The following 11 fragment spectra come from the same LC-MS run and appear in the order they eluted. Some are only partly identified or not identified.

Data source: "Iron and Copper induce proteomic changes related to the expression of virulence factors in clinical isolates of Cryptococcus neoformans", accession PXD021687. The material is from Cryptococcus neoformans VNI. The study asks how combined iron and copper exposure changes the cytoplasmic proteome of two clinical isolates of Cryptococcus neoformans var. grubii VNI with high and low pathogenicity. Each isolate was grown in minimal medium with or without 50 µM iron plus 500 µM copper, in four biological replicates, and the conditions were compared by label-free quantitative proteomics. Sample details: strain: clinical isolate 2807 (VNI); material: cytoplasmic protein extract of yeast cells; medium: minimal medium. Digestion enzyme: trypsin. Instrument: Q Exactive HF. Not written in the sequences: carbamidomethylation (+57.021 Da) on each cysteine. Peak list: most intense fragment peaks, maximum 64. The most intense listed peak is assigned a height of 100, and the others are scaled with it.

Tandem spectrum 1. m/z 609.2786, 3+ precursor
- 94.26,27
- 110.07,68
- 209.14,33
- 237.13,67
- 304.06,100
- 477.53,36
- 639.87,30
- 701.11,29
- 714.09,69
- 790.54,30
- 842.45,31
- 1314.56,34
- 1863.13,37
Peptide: HVDTAQGYHNEENVGR
Reliability: 0.60
Competing matches: anything else (prob. 0.40)
Matched peaks:
| m/z | ion |
|---|---|
| 110.07 | immonium H |
| 237.13 | b(2) |
| 209.14 | a(2) |

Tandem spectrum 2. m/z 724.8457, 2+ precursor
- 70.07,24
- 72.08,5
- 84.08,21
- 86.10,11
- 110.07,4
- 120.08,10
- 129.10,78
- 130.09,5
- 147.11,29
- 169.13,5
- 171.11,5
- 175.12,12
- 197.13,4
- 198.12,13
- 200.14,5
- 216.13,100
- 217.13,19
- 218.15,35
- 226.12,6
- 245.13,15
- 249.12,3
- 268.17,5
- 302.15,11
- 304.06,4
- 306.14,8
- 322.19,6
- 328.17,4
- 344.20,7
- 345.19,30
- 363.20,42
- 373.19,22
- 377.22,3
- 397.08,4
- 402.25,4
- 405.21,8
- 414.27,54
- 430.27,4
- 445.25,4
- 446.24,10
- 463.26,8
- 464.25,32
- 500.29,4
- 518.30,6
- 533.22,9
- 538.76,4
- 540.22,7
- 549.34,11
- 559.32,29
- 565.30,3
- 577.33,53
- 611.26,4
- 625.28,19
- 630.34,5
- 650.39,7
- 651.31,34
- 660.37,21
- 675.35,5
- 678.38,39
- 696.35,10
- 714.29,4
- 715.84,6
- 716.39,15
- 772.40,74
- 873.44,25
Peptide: FPGACGTQSEPVAK
Reliability: 0.99
Elemental formula: C62H97N17O21S
Monoisotopic mass: 1447.6766 Da
Share of listed intensity explained: 40%
Cleavages seen: 9 of 13
Stretches of unproven order: G6-Q8, S9-E10, P11-V12
Matched peaks:
| m/z | ion |
|---|---|
| 129.10 | y(1)-H2O |
| 414.27 | y(4) |
| 218.15 | y(2) |
| 651.31 | y(13)++ |
| 345.19 | a(4) |
| 147.11 | y(1) |
| 70.07 | immonium P |
| 373.19 | b(4) |
| 84.08 | immonium K-NH3 |
| 217.13 | a(2) |
| 245.13 | b(2) |
| 302.15 | b(3) |
| 120.08 | immonium F |
| 533.22 | b(5) |
| 715.84 | prec-H2O++ |
| 226.12 | int. PGA |
| 200.14 | y(2)-H2O |
| 268.17 | int. PVA |
| 72.08 | immonium V |
| 130.09 | y(1)-NH3 |
| 630.34 | y(6) |
| 538.76 | y(10)++ |
Probable co-eluting peptide: SKFTITPGSEQVR, 2+, precursor 725.39. Ions: y(1) 175.12, b(2) 216.13, b(3) 363.20, y(3) 402.25, b(4) 464.25, b(5) 577.33, y(6) 675.35, b(6) 678.38, y(7) 772.40, y(8) 873.44

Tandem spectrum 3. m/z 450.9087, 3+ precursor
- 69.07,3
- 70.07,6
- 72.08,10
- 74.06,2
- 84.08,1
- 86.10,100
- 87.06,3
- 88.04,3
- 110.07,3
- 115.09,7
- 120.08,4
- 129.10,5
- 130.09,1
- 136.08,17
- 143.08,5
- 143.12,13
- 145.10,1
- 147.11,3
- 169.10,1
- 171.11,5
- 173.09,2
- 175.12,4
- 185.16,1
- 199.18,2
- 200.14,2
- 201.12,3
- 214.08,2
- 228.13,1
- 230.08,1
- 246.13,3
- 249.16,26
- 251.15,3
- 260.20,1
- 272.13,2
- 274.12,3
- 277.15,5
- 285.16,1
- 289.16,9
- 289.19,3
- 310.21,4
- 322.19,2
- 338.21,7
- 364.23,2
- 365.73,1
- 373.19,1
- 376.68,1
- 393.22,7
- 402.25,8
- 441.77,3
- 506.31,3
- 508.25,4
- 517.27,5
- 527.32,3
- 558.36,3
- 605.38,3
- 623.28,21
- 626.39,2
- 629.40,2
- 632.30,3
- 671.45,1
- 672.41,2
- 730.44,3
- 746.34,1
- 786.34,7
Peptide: AALHLVNDDINR
Reliability: 0.99
Elemental formula: C57H95N19O19
Monoisotopic mass: 1349.7052 Da
Share of listed intensity explained: 51%
Cleavages seen: 9 of 11
Stretches of unproven order: L3-H4
Matched peaks:
| m/z | ion |
|---|---|
| 86.10 | immonium L/I |
| 72.08 | immonium V |
| 289.16 | y(2) |
| 402.25 | y(3) |
| 115.09 | a(2) |
| 393.22 | b(4) |
| 517.27 | y(4) |
| 143.08 | b(2) |
| 175.12 | y(1) |
| 251.15 | int. LH |
| 87.06 | immonium N |
| 506.31 | b(5) |
| 88.04 | immonium D |
| 632.30 | y(5) |
| 605.38 | b(6) |
| 110.07 | immonium H |
| 364.23 | int. LHL |
| 322.19 | int. ALH |
| 200.14 | int. IN-CO |
| 272.13 | y(2)-NH3 |
| 228.13 | int. IN |
| 230.08 | int. ND |
| 746.34 | y(6) |

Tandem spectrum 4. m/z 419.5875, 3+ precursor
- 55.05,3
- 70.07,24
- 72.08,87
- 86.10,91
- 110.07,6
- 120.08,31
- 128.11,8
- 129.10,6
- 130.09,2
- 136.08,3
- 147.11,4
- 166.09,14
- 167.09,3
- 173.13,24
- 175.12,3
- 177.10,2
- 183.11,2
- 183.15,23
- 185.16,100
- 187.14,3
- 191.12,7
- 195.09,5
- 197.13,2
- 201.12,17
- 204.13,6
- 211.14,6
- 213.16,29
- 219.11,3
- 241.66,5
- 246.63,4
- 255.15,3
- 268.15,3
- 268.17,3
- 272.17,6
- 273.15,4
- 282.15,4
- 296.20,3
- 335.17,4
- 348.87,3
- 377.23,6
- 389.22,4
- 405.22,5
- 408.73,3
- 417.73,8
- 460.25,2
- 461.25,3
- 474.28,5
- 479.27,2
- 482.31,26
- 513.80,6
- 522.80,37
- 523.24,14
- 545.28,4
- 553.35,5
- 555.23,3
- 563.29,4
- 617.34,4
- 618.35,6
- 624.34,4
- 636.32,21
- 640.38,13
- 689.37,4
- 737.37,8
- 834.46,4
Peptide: VIPIGHSAPLPR
Reliability: 0.99
Elemental formula: C58H97N17O14
Monoisotopic mass: 1255.7401 Da
Share of listed intensity explained: 69%
Cleavages seen: 9 of 11
Stretches of unproven order: V1-I2, P9-L10
Matched peaks:
| m/z | ion |
|---|---|
| 185.16 | a(2) |
| 86.10 | immonium L/I |
| 72.08 | immonium V |
| 522.80 | y(10)++ |
| 213.16 | b(2) |
| 482.31 | y(4) |
| 70.07 | immonium P |
| 183.15 | int. IP-CO |
| 640.38 | y(6) |
| 417.73 | y(8)++ |
| 272.17 | y(2) |
| 211.14 | int. IP |
| 513.80 | y(10)-H2O++ |
| 110.07 | immonium H |
| 553.35 | y(5) |
| 195.09 | int. GH |
| 405.22 | int. PIGH |
| 474.28 | y(9)++ |
| 241.66 | y(4)++ |
| 389.22 | y(7)++ |
| 834.46 | y(8) |
| 563.29 | int. PIGHSA |
| 255.15 | y(2)-NH3 |
| 348.87 | y(10)+++ |
| 268.17 | int. PIG |
| 167.09 | int. GH-CO |
| 175.12 | y(1) |
| 408.73 | y(8)-H2O++ |

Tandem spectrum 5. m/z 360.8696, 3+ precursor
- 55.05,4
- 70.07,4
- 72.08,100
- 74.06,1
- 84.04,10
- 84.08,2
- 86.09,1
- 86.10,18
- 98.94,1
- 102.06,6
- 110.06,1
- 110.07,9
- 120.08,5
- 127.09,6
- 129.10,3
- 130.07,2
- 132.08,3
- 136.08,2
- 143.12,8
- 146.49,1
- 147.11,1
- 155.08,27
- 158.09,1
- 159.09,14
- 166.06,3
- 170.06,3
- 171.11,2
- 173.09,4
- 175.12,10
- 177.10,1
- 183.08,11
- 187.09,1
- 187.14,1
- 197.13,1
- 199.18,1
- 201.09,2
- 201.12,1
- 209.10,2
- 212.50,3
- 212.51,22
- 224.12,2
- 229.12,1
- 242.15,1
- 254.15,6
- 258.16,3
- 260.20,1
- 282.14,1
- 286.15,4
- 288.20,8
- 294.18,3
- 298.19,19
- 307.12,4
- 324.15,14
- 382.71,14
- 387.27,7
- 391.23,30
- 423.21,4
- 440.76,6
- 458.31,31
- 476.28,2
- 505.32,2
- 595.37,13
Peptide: EAVWHAVIR
Reliability: 0.99
Elemental formula: C50H77N15O12
Monoisotopic mass: 1079.5876 Da
Share of listed intensity explained: 75%
Cleavages seen: 8 of 8
Stretches of unproven order: none
Matched peaks:
| m/z | ion |
|---|---|
| 72.08 | immonium V |
| 458.31 | y(4) |
| 391.23 | y(6)++ |
| 298.19 | y(5)++ |
| 86.10 | immonium L/I |
| 324.15 | int. WH |
| 159.09 | immonium W |
| 382.71 | y(6)-NH3++ |
| 595.37 | y(5) |
| 183.08 | b(2)-H2O |
| 175.12 | y(1) |
| 84.04 | immonium E-H2O |
| 110.07 | immonium H |
| 143.12 | int. AV-CO |
| 288.20 | y(2) |
| 387.27 | y(3) |
| 102.06 | a(1) |
| 440.76 | y(7)++ |
| 173.09 | a(2) |
| 286.15 | int. VW |
| 423.21 | int. VWH |
| 258.16 | int. VW-CO |
| 294.18 | y(7)+++ |
| 209.10 | int. HA |
| 201.09 | b(2) |
| 171.11 | int. AV |
| 476.28 | y(8)++ |
| 282.14 | b(3)-H2O |
| 158.09 | y(1)-NH3 |

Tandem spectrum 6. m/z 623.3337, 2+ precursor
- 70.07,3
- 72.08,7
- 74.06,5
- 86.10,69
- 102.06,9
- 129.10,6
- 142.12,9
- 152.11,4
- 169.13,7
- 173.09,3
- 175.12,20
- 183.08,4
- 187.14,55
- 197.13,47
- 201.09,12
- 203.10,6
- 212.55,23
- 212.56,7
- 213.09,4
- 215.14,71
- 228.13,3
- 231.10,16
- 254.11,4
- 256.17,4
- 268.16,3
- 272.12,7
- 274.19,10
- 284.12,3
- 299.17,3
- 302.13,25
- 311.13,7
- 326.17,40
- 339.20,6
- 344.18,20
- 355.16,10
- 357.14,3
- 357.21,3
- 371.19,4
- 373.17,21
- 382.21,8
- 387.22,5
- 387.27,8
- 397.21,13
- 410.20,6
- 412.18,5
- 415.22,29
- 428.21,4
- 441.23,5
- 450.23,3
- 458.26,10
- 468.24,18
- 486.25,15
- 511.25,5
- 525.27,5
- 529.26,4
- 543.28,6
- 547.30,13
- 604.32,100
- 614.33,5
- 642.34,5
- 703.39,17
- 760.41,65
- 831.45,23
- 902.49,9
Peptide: LTEAAGVGCIVR
Reliability: 0.99
Elemental formula: C52H92N16O17S
Monoisotopic mass: 1244.6547 Da
Share of listed intensity explained: 85%
Cleavages seen: 10 of 11
Stretches of unproven order: L1-T2
Matched peaks:
| m/z | ion |
|---|---|
| 604.32 | y(5) |
| 215.14 | b(2) |
| 86.10 | immonium L/I |
| 760.41 | y(7) |
| 187.14 | a(2) |
| 197.13 | b(2)-H2O |
| 326.17 | b(3)-H2O |
| 415.22 | b(4) |
| 302.13 | int. TEA |
| 831.45 | y(8) |
| 373.17 | int. TEAA |
| 175.12 | y(1) |
| 344.18 | b(3) |
| 468.24 | b(5)-H2O |
| 703.39 | y(6) |
| 231.10 | int. TE |
| 486.25 | b(5) |
| 547.30 | y(4) |
| 397.21 | b(4)-H2O |
| 201.09 | int. EA |
| 458.26 | a(5) |
| 274.19 | y(2) |
| 102.06 | immonium E |
| 902.49 | y(9) |
| 387.27 | y(3) |
| 72.08 | immonium V |
| 272.12 | int. EAA |
| 543.28 | b(6) |
| 203.10 | int. TE-CO |
| 614.33 | prec-H2O++ |
| 525.27 | b(6)-H2O |
| 642.34 | b(7) |
| 387.22 | a(4) |
| 74.06 | immonium T |
| 183.08 | int. EA-H2O |
| 254.11 | int. EAA-H2O |
| 213.09 | int. TE-H2O |
| 173.09 | int. EA-CO |
| 228.13 | int. AGV |
| 284.12 | int. TEA-H2O |
| 299.17 | int. AAGV |

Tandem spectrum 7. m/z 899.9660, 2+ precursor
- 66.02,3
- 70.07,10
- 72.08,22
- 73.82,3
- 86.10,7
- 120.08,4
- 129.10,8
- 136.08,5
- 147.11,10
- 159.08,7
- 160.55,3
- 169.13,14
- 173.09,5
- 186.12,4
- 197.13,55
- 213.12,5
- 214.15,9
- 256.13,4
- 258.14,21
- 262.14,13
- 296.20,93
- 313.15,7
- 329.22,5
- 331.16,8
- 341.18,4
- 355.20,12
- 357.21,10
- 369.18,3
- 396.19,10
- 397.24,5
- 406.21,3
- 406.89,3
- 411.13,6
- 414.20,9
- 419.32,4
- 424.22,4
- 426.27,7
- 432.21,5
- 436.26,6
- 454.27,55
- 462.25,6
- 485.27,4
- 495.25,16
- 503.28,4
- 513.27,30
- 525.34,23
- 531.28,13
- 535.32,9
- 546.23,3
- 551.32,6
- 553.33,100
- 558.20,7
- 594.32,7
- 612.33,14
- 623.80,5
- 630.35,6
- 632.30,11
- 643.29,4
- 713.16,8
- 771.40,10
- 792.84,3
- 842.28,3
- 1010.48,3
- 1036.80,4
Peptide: TGVPVVPGTPGPVESYDK
Reliability: 0.90
Elemental formula: C81H127N19O27
Monoisotopic mass: 1797.9149 Da
Share of listed intensity explained: 56%
Cleavages seen: 7 of 17
Stretches of unproven order: T1-G2, P7-Y16
Matched peaks:
| m/z | ion |
|---|---|
| 553.33 | b(6) |
| 296.20 | int. VPV |
| 454.27 | b(5) |
| 525.34 | a(6) |
| 72.08 | immonium V |
| 258.14 | b(3) |
| 262.14 | y(2) |
| 355.20 | b(4) |
| 147.11 | y(1) |
| 771.40 | y(15)++ |
| 70.07 | immonium P |
| 535.32 | b(6)-H2O |
| 129.10 | y(1)-H2O |
| 426.27 | a(5) |
| 159.08 | b(2) |
| 313.15 | int. GTPG |
| 551.32 | int. PVVPGT |
| 436.26 | b(5)-H2O |
| 136.08 | immonium Y |
| 623.80 | y(12)++ |
| 256.13 | int. PGT |
Probable co-eluting peptide: ATGTTVVADTGDFTSIDK, 2+, precursor 899.94. Ions: b(2) 173.09, b(4) 331.16, b(5) 432.21, y(4) 462.25, b(6) 531.28, b(7) 630.35

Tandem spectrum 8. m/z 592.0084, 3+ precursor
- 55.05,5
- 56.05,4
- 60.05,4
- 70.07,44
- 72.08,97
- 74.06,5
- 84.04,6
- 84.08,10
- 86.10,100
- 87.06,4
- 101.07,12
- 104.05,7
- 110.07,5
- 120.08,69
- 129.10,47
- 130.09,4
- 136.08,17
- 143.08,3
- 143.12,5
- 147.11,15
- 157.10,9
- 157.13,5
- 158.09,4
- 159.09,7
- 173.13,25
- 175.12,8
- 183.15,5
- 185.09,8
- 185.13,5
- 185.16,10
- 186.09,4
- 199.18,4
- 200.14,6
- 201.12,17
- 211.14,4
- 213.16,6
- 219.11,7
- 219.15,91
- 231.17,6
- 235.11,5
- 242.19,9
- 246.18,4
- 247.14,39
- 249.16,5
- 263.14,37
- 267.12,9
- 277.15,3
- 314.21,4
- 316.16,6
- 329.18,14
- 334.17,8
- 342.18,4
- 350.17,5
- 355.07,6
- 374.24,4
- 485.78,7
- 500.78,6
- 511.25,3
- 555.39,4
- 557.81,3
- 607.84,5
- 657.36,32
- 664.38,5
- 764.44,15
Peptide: VFSIIKLTSQPADNIK
Reliability: 0.90
Elemental formula: C81H136N20O24
Monoisotopic mass: 1773.0036 Da
Share of listed intensity explained: 75%
Cleavages seen: 7 of 15
Stretches of unproven order: V1-F2, K6-Q10, P11-D13, N14-I15
Matched peaks:
| m/z | ion |
|---|---|
| 86.10 | immonium L/I |
| 72.08 | immonium V |
| 219.15 | a(2) |
| 120.08 | immonium F |
| 129.10 | y(1)-H2O |
| 70.07 | immonium P |
| 247.14 | b(2) |
| 657.36 | y(6) |
| 173.13 | int. SI-CO |
| 201.12 | int. SI |
| 764.44 | y(14)++ |
| 147.11 | y(1) |
| 329.18 | y(6)++ |
| 101.07 | immonium Q |
| 84.08 | immonium K-NH3 |
| 242.19 | y(2)-H2O |
| 334.17 | b(3) |
| 84.04 | immonium Q-NH3 |
| 316.16 | b(3)-H2O |
| 607.84 | y(11)++ |
| 235.11 | int. FS |
| 664.38 | y(12)++ |
| 74.06 | y(1)++ |
| 130.09 | y(1)-NH3 |
| 87.06 | immonium N |
| 374.24 | y(3) |
| 314.21 | int. SII |
| 60.05 | immonium S |
| 511.25 | int. PADNI |

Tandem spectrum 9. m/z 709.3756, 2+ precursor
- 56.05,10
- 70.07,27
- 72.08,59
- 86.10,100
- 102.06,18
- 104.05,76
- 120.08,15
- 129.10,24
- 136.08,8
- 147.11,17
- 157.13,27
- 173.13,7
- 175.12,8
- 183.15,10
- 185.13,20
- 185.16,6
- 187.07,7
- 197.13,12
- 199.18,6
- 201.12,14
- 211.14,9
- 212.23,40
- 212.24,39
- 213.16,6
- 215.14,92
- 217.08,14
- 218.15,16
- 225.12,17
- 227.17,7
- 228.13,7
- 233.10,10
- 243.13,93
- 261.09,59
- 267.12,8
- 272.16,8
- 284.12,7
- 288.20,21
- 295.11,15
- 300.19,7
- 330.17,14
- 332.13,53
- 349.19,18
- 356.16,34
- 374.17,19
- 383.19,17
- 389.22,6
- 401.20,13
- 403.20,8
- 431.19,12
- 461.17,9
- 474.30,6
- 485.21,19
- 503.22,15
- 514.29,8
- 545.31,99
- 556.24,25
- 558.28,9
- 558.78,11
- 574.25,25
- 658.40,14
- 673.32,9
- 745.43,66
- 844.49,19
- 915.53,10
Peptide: EIMEAVSIPVMAK
Reliability: 0.99
Elemental formula: C62H108N14O19S2
Monoisotopic mass: 1416.7357 Da
Share of listed intensity explained: 74%
Cleavages seen: 10 of 12
Stretches of unproven order: E1-I2, P9-V10
Matched peaks:
| m/z | ion |
|---|---|
| 86.10 | immonium L/I |
| 545.31 | y(5) |
| 243.13 | b(2) |
| 215.14 | a(2) |
| 104.05 | immonium M |
| 745.43 | y(7) |
| 261.09 | int. ME |
| 72.08 | immonium V |
| 332.13 | int. MEA |
| 356.16 | b(3)-H2O |
| 70.07 | immonium P |
| 574.25 | b(5) |
| 556.24 | b(5)-H2O |
| 129.10 | y(1)-H2O |
| 485.21 | b(4)-H2O |
| 374.17 | b(3) |
| 844.49 | y(8) |
| 102.06 | a(1) |
| 349.19 | y(3) |
| 225.12 | b(2)-H2O |
| 147.11 | y(1) |
| 218.15 | y(2) |
| 503.22 | b(4) |
| 201.12 | y(2)-NH3 |
| 658.40 | y(6) |
| 431.19 | int. MEAV |
| 197.13 | int. PV |
| 233.10 | int. ME-CO |
| 915.53 | y(9) |
| 183.15 | int. IP-CO |
| 211.14 | int. IP |
| 673.32 | b(6) |
| 300.19 | int. VSI |

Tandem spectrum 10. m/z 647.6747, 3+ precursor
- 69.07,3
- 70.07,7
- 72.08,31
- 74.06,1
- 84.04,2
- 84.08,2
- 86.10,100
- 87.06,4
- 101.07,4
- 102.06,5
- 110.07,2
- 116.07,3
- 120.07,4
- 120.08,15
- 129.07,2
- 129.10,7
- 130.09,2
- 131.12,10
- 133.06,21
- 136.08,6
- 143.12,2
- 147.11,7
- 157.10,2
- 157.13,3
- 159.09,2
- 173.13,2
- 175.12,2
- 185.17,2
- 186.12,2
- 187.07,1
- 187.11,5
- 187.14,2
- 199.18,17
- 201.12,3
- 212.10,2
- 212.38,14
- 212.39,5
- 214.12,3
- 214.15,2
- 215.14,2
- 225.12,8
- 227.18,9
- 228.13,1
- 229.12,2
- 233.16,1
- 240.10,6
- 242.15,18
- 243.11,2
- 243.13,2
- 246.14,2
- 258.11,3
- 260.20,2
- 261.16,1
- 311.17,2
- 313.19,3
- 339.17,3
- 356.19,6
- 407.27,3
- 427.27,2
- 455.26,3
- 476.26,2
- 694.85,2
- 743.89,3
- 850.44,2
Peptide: IQNVVYM(ox)VGEKAADFIK
Reliability: 0.90
Elemental formula: C88H141N21O26S
Monoisotopic mass: 1940.0077 Da
Share of listed intensity explained: 64%
Cleavages seen: 6 of 16
Stretches of unproven order: I1-Q2, V5-D14
Matched peaks:
| m/z | ion |
|---|---|
| 86.10 | immonium L/I |
| 72.08 | immonium V |
| 242.15 | b(2) |
| 120.08 | immonium F |
| 225.12 | b(2)-NH3 |
| 129.10 | y(1)-H2O |
| 147.11 | y(1) |
| 136.08 | immonium Y |
| 356.19 | b(3) |
| 102.06 | immonium E |
| 87.06 | immonium N |
| 101.07 | immonium Q |
| 339.17 | b(3)-NH3 |
| 743.89 | y(13)++ |
| 214.12 | int. NV |
| 258.11 | int. AAD |
| 407.27 | y(3) |
| 313.19 | int. NVV |
| 455.26 | b(4) |
| 84.04 | immonium E-H2O |
| 260.20 | y(2) |
| 214.15 | a(2) |
| 186.12 | int. NV-CO |
| 84.08 | immonium K-NH3 |
| 130.09 | y(1)-NH3 |
| 850.44 | y(15)++ |
| 157.10 | int. VG |
| 243.11 | int. QN |
| 427.27 | a(4) |
| 233.16 | int. FI-CO |
| 187.07 | int. GE |
| 261.16 | int. FI |
| 74.06 | y(1)++ |

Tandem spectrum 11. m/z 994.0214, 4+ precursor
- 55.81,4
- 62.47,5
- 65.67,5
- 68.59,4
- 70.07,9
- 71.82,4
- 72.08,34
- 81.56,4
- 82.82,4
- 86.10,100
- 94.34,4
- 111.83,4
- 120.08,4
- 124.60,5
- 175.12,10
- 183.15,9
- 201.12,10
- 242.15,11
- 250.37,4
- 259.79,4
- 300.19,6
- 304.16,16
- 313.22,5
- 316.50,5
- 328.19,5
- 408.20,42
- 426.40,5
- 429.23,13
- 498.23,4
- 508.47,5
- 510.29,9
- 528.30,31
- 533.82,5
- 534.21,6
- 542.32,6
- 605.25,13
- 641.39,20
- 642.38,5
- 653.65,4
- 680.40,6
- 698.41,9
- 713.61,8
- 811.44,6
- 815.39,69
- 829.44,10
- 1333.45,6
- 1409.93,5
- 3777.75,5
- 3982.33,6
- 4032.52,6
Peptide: SLVEVLGMLPLGGTDTPTSNSVHTLNLAGLAVPIADDER
Reliability: 0.90
Elemental formula: C172H286N46O59S
Monoisotopic mass: 3972.0514 Da
Share of listed intensity explained: 75%
Cleavages seen: 12 of 38
Stretches of unproven order: S1-L2, L9-V32, P33-I34
Matched peaks:
| m/z | ion |
|---|---|
| 86.10 | immonium L/I |
| 815.39 | y(7) |
| 408.20 | y(7)++ |
| 72.08 | immonium V |
| 528.30 | b(5) |
| 641.39 | b(6) |
| 304.16 | y(2) |
| 605.25 | y(5) |
| 429.23 | b(4) |
| 242.15 | int. LAG |
| 175.12 | y(1) |
| 201.12 | b(2) |
| 829.44 | b(8) |
| 510.29 | b(5)-H2O |
| 70.07 | immonium P |
| 698.41 | b(7) |
| 680.40 | b(7)-H2O |
| 811.44 | b(8)-H2O |
| 300.19 | b(3) |
| 534.21 | y(4) |
| 328.19 | int. VEV |